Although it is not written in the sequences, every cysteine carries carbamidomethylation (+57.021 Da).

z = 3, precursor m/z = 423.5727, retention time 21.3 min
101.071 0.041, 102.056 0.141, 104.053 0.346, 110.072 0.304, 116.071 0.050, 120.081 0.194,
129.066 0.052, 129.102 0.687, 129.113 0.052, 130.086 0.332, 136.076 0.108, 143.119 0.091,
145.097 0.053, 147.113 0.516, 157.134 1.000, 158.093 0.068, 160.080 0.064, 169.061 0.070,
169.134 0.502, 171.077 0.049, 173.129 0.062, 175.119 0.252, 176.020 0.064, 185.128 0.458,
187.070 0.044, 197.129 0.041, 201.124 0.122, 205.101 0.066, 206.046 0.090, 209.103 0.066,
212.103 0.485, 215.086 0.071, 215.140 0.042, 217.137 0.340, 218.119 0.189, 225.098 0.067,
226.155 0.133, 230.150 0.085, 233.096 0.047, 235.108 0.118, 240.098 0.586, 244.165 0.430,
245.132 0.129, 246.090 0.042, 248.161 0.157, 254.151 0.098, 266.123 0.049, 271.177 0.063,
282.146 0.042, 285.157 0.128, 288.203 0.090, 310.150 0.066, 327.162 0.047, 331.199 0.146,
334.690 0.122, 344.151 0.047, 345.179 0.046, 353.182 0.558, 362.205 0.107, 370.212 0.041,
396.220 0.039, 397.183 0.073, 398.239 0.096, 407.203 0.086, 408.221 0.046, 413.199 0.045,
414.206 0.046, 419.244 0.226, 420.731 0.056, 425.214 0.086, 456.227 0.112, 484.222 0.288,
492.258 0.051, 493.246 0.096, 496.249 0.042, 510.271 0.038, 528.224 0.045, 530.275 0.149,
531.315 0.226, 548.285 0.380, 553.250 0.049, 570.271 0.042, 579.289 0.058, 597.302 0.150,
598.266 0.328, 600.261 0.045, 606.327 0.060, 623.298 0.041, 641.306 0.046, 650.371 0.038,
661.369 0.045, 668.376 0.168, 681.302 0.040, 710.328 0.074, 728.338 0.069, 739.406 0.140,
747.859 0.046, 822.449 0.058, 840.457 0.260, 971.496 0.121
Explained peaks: 147.11 y1 +K | 244.17 y2 +P | 331.20 y3 +S | 531.32 y5 +SL | 668.38 y6 +H | 334.69 y6 2+ | 739.41 y7 +A | 370.21 y7 2+ | 840.46 y8 +T | 420.73 y8 2+ | 971.50 y9 +M | 185.13 b2 +LA | 129.10 y1-H2O | 130.09 y1-NH3 | 226.16 y2-H2O | 650.37 y6-H2O | 822.45 y8-H2O | 157.13 a2 | 310.15 internal TAH | 397.18 internal TAHS | 425.21 internal HSLS | 104.05 Imm-M | 110.07 Imm-H
Candidate: LALMTAHSLSPK
Confidence in the match: near certain
PTMs: none
Error: +0.3 ppm
Matched intensity: 40%
Bonds covered: 9 of 11
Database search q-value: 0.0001
From protein: Cell division control protein 53 (CDC53, Q12018)
Residues: 366-377
Stretches of unproven order: L1-A2, S8-L9

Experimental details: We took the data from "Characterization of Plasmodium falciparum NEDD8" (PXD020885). The sample was sourced from Saccharomyces cerevisiae. Sample conditions: strain: BY4741; material: anti-HA immunoprecipitate of cell lysate; genotype: rub1 deletion expressing HA-tagged P. falciparum NEDD8; treatment: anti-HA immunoprecipitation; medium: YPD; extract: in-gel tryptic digest. Enzyme used for proteolysis: trypsin. Spectra were acquired by HCD fragmentation; the instrument was Q Exactive HF.